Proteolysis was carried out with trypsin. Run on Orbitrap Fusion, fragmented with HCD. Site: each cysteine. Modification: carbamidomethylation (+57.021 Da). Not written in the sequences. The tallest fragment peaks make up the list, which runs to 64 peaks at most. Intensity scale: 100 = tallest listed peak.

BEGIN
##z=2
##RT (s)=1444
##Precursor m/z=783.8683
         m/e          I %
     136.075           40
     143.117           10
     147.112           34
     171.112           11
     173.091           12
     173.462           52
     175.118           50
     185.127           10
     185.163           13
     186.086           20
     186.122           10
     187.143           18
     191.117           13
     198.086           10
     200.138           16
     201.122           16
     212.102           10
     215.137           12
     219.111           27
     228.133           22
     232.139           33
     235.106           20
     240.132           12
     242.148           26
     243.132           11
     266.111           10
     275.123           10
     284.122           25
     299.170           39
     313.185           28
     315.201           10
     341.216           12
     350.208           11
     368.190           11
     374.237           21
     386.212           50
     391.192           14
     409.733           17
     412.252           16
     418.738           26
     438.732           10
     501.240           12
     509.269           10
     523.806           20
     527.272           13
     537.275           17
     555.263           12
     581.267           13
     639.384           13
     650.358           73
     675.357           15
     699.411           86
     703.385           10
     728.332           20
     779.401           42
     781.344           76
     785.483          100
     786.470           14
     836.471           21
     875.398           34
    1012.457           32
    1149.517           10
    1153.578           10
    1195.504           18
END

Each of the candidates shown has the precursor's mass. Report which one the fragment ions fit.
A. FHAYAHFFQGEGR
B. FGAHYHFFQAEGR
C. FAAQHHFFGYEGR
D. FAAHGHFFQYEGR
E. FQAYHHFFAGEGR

C, i.e. FAAQHHFFGYEGR. Matched b and y ions by option: 3 for A, 2 for B, 9 for C, 3 for D and 3 for E.

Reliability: confident, 99%
Fragment annotation: [(136.075, "imm(Y)"), (175.118, "y1"), (191.117, "a2"), (219.111, "b2"), (232.139, "y2"), (527.272, "a5"), (555.263, "b5"), (581.267, "y5"), (728.332, "y6"), (875.398, "y7"), (1012.457, "y8"), (1149.517, "y9")]